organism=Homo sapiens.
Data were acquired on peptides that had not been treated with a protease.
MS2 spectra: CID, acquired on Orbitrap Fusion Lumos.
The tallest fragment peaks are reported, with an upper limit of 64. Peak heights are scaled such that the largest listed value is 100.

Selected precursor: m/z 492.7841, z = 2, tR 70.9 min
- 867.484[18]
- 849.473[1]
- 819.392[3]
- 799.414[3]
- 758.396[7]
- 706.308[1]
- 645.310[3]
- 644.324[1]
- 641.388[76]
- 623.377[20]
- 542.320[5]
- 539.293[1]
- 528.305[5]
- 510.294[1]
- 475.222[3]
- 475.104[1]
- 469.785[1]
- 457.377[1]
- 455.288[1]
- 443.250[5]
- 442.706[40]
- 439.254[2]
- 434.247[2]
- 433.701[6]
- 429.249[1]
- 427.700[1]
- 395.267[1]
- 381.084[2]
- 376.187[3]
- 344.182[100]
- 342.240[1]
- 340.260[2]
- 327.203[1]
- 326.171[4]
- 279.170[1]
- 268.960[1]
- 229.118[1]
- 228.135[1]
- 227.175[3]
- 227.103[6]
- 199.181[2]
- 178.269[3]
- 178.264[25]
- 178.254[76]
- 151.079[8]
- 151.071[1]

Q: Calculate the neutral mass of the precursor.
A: The m/z less the proton mass (1.00728), all multiplied by 2, is 983.554 Da.

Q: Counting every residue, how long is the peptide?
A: It contains 9 residues.

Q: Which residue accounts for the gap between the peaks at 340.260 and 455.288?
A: Taking the difference yields 115.028, in agreement with aspartate (D), residue mass 115.027.

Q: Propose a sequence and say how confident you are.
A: IIIDSVPEV
Assignment confidence: 99%
Close rivals: n/a

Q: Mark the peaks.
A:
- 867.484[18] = b8
- 849.473[1] = b8-H2O
- 819.392[3] = ?
- 799.414[3] = ?
- 758.396[7] = y7
- 706.308[1] = ?
- 645.310[3] = y6
- 644.324[1] = ?
- 641.388[76] = b6
- 623.377[20] = b6-H2O
- 542.320[5] = b5
- 539.293[1] = ?
- 528.305[5] = ?
- 510.294[1] = ?
- 475.222[3] = ?
- 475.104[1] = ?
- 469.785[1] = ?
- 457.377[1] = ?
- 455.288[1] = b4
- 443.250[5] = y4
- 442.706[40] = ?
- 439.254[2] = ?
- 434.247[2] = ?
- 433.701[6] = ?
- 429.249[1] = ?
- 427.700[1] = ?
- 395.267[1] = ?
- 381.084[2] = ?
- 376.187[3] = ?
- 344.182[100] = y3
- 342.240[1] = ?
- 340.260[2] = b3
- 327.203[1] = ?
- 326.171[4] = y3-H2O
- 279.170[1] = ?
- 268.960[1] = ?
- 229.118[1] = y2-H2O
- 228.135[1] = ?
- 227.175[3] = b2
- 227.103[6] = int PE
- 199.181[2] = a2
- 178.269[3] = ?
- 178.264[25] = ?
- 178.254[76] = ?
- 151.079[8] = ?
- 151.071[1] = ?